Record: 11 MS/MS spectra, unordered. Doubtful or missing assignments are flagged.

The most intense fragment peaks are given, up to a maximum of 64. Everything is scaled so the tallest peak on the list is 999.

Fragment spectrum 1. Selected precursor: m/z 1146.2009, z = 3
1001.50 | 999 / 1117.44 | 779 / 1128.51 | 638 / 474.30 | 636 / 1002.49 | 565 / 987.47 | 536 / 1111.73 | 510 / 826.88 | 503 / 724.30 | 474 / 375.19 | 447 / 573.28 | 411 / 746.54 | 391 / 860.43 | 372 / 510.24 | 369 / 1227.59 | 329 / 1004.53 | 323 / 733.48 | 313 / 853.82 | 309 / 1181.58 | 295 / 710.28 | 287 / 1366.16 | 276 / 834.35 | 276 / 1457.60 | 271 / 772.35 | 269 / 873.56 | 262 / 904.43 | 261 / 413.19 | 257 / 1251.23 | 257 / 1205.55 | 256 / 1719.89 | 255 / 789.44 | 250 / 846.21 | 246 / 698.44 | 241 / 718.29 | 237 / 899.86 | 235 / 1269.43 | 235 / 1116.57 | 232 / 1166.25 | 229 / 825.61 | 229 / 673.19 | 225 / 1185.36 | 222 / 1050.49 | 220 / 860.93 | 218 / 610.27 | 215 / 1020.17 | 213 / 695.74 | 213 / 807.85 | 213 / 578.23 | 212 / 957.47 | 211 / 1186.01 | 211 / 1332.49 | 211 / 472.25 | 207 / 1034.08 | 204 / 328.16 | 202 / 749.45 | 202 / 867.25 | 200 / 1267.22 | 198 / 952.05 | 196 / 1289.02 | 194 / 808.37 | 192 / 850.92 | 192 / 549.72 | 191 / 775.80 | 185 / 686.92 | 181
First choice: no peptide assigned

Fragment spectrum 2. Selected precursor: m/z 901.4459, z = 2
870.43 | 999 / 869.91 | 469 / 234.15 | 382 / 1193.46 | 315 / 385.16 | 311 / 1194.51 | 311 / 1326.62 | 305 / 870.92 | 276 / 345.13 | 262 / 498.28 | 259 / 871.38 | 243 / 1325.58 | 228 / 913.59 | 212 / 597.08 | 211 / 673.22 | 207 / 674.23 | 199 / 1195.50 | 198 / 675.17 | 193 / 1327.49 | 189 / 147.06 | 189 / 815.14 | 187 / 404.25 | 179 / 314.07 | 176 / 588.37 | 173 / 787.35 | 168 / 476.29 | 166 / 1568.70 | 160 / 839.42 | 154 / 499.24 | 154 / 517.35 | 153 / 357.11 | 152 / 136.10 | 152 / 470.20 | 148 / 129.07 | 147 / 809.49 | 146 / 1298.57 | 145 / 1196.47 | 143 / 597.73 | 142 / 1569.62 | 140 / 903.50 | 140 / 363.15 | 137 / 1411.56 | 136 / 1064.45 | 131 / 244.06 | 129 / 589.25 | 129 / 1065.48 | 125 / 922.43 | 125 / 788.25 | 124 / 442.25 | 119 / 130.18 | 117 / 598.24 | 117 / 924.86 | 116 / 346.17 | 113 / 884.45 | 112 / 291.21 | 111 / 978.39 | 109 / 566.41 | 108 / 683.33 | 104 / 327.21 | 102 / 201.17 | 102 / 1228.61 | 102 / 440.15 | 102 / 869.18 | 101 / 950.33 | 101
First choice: not identified

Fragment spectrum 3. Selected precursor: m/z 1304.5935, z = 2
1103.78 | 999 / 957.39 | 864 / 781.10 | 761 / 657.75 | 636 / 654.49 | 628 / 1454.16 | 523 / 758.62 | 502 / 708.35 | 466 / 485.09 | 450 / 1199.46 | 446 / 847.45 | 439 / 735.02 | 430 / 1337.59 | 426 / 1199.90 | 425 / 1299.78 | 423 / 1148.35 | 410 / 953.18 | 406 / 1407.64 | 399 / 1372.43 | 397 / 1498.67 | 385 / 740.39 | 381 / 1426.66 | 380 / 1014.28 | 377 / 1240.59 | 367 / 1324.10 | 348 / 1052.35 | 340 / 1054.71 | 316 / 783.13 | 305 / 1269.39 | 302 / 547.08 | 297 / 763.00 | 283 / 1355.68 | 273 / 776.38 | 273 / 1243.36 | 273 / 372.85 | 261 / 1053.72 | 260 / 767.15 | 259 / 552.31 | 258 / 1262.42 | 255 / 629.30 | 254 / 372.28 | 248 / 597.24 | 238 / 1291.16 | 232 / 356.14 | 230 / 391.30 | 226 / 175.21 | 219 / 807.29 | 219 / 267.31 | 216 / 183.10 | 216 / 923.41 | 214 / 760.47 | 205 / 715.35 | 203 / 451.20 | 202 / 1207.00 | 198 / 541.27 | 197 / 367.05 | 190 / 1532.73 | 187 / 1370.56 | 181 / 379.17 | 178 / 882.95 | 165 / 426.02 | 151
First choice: no confident match

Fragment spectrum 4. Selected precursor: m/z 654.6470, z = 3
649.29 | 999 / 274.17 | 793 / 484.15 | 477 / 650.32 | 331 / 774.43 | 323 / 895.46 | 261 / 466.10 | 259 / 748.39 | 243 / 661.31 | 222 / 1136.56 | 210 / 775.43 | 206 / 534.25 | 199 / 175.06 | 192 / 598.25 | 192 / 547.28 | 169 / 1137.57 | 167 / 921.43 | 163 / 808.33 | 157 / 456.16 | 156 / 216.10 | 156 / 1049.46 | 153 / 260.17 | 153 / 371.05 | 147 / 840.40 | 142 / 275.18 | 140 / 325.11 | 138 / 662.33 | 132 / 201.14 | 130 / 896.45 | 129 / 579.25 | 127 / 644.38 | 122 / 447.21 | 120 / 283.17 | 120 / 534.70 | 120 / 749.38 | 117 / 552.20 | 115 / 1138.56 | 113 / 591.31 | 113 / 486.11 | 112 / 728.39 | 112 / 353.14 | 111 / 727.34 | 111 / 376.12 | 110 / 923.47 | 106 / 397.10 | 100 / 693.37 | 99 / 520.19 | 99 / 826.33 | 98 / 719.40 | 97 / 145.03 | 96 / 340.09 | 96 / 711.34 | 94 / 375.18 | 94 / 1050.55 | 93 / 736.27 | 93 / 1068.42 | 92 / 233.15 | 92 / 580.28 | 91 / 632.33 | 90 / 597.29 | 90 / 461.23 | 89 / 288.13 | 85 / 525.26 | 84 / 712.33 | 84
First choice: no reliable match

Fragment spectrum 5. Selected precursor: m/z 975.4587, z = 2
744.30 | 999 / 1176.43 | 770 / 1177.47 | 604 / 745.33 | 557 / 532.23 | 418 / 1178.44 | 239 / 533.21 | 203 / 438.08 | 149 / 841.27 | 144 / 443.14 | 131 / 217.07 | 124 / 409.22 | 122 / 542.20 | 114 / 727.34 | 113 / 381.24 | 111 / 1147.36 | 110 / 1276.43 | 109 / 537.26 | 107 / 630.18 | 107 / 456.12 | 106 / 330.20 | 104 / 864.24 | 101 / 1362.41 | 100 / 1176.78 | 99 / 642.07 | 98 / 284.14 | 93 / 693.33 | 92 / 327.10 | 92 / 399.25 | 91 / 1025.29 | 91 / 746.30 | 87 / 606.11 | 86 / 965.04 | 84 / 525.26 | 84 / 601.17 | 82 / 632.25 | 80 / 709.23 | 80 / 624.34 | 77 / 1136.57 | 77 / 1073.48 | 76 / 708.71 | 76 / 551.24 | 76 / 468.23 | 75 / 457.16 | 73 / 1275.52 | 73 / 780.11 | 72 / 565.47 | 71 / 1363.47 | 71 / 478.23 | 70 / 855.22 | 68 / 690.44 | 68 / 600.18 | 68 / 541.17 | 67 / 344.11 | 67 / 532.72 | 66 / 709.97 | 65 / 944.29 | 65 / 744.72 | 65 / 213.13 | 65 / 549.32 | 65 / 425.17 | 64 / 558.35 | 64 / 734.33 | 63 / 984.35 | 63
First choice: unknown

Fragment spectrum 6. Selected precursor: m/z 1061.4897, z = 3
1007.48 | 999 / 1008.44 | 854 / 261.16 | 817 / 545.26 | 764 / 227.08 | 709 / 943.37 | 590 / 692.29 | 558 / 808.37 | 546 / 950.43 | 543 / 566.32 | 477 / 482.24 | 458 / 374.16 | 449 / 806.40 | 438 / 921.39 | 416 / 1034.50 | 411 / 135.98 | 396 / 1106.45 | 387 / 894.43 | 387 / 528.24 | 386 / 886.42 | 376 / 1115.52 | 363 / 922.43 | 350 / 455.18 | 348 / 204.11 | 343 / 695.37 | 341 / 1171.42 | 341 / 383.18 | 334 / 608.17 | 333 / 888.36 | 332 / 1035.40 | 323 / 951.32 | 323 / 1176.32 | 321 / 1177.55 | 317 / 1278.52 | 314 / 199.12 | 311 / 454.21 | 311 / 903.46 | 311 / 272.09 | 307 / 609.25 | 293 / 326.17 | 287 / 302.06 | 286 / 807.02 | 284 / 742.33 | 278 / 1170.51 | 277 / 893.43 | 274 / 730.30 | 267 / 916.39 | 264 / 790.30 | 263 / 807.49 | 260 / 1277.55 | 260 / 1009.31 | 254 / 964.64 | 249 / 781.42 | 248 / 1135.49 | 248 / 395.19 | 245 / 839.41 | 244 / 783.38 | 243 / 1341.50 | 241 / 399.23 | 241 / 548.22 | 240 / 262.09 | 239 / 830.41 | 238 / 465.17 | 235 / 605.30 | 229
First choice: no peptide assigned

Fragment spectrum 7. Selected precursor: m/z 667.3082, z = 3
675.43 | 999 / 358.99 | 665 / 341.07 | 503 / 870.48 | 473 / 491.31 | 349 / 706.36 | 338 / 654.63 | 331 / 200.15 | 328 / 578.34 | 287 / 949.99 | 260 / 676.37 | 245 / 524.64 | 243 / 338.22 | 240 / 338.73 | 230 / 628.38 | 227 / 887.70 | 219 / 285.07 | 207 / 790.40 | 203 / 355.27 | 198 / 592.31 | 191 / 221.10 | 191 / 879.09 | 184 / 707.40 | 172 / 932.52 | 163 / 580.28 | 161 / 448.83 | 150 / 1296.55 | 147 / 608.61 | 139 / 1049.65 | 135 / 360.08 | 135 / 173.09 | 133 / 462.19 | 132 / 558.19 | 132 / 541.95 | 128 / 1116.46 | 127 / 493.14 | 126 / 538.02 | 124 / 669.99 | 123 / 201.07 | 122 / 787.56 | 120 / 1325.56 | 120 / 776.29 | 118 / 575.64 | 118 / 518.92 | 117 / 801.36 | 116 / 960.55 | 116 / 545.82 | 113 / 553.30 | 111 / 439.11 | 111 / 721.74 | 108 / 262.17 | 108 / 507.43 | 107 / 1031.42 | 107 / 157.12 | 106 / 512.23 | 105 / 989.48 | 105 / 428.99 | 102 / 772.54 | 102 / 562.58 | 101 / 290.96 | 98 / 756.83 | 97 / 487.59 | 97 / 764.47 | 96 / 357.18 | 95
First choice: no confident match

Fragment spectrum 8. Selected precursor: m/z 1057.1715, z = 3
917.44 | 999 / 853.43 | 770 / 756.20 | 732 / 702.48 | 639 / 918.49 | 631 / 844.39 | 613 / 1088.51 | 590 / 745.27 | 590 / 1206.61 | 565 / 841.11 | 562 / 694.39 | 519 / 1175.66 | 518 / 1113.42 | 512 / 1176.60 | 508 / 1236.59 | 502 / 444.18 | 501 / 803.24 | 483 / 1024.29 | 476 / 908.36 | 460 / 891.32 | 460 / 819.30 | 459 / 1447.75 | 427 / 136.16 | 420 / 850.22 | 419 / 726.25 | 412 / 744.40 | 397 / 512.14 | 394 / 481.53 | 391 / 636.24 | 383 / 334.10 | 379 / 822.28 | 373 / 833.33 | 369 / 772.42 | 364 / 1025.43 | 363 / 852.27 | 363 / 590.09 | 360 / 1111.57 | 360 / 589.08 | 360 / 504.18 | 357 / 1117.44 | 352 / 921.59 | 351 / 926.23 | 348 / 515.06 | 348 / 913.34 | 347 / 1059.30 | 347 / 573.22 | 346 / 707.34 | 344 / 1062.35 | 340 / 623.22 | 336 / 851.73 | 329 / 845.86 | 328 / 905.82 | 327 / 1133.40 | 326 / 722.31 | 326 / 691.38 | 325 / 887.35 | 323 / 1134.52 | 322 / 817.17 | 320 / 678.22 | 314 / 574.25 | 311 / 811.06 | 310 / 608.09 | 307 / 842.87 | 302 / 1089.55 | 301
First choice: no peptide assigned

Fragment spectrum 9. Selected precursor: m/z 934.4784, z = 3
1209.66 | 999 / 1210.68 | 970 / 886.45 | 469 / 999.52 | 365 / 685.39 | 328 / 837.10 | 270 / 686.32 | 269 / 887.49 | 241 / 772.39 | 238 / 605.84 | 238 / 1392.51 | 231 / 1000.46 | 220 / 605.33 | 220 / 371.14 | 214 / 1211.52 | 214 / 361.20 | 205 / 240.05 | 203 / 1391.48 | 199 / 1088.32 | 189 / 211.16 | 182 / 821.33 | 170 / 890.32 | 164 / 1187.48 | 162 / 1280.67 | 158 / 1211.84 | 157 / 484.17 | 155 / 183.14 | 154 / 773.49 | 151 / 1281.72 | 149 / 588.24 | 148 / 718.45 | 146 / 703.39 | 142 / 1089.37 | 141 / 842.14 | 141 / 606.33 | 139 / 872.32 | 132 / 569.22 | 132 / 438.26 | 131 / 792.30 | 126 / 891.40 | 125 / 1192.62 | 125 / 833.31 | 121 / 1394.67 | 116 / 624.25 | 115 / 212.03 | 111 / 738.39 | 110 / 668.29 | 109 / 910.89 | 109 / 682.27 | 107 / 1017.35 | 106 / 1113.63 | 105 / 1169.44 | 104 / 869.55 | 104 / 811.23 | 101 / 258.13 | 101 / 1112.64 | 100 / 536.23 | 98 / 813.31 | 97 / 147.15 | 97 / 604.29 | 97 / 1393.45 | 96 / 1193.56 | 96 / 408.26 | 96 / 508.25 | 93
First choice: no confident match

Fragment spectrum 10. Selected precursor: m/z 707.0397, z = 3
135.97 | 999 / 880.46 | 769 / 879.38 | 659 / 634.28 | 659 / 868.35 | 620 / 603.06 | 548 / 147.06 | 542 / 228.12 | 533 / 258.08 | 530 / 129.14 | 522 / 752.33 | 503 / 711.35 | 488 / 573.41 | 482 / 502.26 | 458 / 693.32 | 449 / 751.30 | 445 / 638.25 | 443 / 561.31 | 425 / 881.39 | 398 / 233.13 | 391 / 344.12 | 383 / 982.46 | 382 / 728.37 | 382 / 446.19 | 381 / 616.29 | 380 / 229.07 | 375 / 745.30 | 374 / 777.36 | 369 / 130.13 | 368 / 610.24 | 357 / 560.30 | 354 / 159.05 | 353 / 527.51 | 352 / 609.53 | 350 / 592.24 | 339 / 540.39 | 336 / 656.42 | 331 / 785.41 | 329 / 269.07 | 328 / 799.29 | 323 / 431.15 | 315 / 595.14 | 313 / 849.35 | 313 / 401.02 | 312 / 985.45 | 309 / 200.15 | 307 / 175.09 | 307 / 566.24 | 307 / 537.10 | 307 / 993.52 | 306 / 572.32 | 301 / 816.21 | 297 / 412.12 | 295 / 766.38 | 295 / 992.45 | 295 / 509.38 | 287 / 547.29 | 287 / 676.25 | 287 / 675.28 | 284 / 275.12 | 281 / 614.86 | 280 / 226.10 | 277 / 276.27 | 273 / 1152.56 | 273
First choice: unassigned

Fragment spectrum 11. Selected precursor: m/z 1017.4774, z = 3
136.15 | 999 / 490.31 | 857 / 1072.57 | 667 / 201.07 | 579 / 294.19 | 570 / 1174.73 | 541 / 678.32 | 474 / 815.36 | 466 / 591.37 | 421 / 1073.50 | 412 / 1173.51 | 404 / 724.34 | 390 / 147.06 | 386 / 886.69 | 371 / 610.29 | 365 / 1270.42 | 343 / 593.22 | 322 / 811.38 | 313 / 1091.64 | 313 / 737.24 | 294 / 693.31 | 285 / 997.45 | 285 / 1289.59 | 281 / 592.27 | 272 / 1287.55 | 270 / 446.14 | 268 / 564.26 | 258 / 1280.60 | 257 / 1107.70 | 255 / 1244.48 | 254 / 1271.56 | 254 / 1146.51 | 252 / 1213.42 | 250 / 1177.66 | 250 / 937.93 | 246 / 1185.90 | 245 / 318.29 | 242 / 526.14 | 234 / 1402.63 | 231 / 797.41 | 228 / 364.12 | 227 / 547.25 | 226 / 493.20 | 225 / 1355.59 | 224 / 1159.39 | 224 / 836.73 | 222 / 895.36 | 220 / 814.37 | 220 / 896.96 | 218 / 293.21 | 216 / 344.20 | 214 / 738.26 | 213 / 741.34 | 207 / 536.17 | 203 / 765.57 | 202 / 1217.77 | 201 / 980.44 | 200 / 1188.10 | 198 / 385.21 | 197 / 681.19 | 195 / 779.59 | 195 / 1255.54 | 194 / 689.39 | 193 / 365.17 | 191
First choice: unidentified

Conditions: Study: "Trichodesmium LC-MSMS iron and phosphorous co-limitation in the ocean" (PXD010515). The origin of the sample is Trichodesmium erythraeum IMS101. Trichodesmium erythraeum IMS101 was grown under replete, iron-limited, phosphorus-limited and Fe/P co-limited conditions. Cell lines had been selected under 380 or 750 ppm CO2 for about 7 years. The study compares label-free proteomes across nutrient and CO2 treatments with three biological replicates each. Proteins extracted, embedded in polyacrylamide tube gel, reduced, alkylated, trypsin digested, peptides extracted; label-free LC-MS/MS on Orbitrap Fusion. Protease for the digest: trypsin. MS instrument: Orbitrap Fusion. Expect fragment mass errors of up to 0.5 m/z.